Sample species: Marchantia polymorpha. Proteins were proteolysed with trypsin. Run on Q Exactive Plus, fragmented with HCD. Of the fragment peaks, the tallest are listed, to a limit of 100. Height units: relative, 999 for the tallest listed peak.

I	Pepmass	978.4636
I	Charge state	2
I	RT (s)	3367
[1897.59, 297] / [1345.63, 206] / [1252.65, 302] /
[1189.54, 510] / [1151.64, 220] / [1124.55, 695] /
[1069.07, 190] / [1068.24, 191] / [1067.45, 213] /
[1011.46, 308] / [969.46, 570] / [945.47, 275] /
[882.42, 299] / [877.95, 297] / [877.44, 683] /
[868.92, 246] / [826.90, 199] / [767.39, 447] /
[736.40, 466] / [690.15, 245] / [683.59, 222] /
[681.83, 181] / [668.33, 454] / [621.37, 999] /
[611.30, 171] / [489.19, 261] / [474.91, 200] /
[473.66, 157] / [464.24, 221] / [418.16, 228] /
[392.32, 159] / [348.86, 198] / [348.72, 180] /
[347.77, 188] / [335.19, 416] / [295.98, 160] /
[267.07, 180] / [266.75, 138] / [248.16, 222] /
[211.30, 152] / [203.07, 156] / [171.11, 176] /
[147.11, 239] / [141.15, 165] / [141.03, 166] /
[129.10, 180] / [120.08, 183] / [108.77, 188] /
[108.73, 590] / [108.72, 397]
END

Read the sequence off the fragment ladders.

Given a precursor m/z of 978.4636 and a charge of 2+, the neutral mass equals 1954.913 Da.

y fragments, read from the C-terminus, starting with one water and one proton (19.018):
y1 147.11: +128.09 = K
y2 248.16: +101.05 = T
y3 335.19: +87.03 = S
y4 464.24: +129.05 = E
y5 611.30: +147.06 = F
y6 668.33: +57.03 = G
y7 767.39: +99.06 = V
y8 882.42: +115.03 = D
y9 1011.46: +129.04 = E
y10 1124.55: +113.09 = L/I
y11 1252.65: +128.10 = K
Step from the last y ion to MH+: 703.27 = a gap (residues unknown)

The b ladder begins at 1.007 (a proton) and is read from the N-terminus:
b2 203.07: +202.06 = perhaps A + M, or D + S (order unknown)
b4 418.16: +215.09 = perhaps N + T, or Q + S (order unknown)
b5 489.19: +71.03 = A
b(n) 945.47: +456.28 = a gap (residues unknown)
b(n) 1189.54: +244.07 = perhaps D + E, or M(+15.99) + P (order unknown)
b(n) 1345.63: +156.09 = perhaps R, or G + V (order unknown)

Between the cleavages of b 489.19 and y 1252.65, by the precursor mass: 215.09 = perhaps N + T, or Q + S (order unknown)

Reading, N- to C-terminus: [202.06 Da][215.09 Da]A[215.09 Da]KLEDVGFESTK (unresolved stretches are given as masses). Any L could be I.

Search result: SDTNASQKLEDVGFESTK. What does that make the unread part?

SD accounts for the 202.06 gap (calc. 202.059).
TN accounts for the 215.09 gap (calc. 215.091).
SQ accounts for the 215.09 gap (calc. 215.091).
Total: 1954.912 Da calculated, 1954.913 Da from the precursor.

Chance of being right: 99%
Matched peaks: 147.11 y1, 248.16 y2, 335.19 y3, 464.24 y4, 611.30 y5, 668.33 y6, 767.39 y7, 882.42 y8, 1011.46 y9, 1124.55 y10, 1252.65 y11, 826.90 y15(2+), 877.44 y16(2+), 203.07 b2, 418.16 b4, 489.19 b5, 945.47 b9, 1189.54 b11, 1345.63 b13, 129.10 y1-H2O, 868.92 y16-NH3(2+), 969.46 precursor-H2O(2+), 120.08 imm F